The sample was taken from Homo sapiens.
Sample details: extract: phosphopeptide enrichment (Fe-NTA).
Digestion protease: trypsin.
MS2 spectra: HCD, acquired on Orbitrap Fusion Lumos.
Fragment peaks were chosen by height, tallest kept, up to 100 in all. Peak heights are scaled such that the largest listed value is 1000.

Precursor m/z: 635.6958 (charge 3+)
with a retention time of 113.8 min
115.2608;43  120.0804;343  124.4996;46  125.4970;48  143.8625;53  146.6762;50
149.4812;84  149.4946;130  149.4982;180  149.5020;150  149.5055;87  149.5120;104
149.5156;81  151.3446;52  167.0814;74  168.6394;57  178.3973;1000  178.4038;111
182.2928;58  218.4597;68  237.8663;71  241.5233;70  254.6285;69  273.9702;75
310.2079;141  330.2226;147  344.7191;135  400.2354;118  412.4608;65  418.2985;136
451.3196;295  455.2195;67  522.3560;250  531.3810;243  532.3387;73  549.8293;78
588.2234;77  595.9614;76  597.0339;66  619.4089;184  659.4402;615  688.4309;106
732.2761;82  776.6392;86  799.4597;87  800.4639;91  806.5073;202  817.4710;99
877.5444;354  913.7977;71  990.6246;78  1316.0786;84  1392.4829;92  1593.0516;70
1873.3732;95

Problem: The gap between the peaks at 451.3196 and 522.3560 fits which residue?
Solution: Here the gap is 71.0364, a match for alanine (A) with its residue mass of 71.0371.

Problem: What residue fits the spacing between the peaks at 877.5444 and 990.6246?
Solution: The difference is 113.0802, which corresponds to leucine or isoleucine (L/I), residue mass 113.0841.

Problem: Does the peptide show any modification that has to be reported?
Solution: Yes. Modification entry: a TMTpro tag on the N-terminus, phosphorylation on S8 and a TMTpro tag on K11.

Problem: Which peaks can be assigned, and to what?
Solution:
y1: 451.3196
y2: 522.3560
y3: 619.4089
y3++: 310.2079
b1: 418.2985
b2: 531.3810
b3: 659.4402
b4: 806.5073
b5: 877.5444
b6: 990.6246
y4-H3PO4: 688.4309
y4-H3PO4++: 344.7191
y5-H3PO4: 817.4710
immonium F: 120.0804

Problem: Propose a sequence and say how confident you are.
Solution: [TMTpro]-LLQFALES[Phospho]PAK[TMTpro]
Match confidence: 99%

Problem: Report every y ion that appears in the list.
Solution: y1, y2 and y3.